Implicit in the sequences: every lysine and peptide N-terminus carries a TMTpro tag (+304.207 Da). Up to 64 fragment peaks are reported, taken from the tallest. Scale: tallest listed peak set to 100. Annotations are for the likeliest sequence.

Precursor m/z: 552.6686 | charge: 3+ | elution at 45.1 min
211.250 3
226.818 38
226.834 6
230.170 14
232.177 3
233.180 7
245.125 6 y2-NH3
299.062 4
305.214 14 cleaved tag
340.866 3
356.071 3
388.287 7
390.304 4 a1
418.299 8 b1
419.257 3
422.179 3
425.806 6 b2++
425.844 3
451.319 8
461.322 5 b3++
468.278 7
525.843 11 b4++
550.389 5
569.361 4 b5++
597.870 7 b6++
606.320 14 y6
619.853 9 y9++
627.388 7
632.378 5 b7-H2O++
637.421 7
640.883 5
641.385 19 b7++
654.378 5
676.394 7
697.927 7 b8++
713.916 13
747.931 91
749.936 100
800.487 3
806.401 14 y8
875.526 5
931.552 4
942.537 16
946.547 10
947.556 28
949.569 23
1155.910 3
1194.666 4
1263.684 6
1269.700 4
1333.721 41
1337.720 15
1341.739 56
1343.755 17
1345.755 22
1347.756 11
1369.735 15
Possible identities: {"LKAESGSLSR": "99%"}
Matched intensity: 17%
Taxon: Bdellovibrio bacteriovorus
Observed mass: 1654.984 Da
Residues whose order the peaks leave open: S9-R10

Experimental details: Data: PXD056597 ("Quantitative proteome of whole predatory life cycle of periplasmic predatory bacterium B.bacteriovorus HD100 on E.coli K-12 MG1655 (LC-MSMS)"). The biological source of the sample is Bdellovibrio bacteriovorus HD100. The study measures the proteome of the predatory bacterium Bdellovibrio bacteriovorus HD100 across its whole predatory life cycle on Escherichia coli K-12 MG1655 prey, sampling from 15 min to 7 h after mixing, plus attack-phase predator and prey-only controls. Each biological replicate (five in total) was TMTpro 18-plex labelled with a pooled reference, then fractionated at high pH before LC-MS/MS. Sample conditions: strain: HD100 and K-12 MG1655; material: cell pellet; genotype: wild type; medium: Ca/HEPES buffer. Proteolysis: trypsin. Analysis was carried out on Orbitrap Fusion Lumos.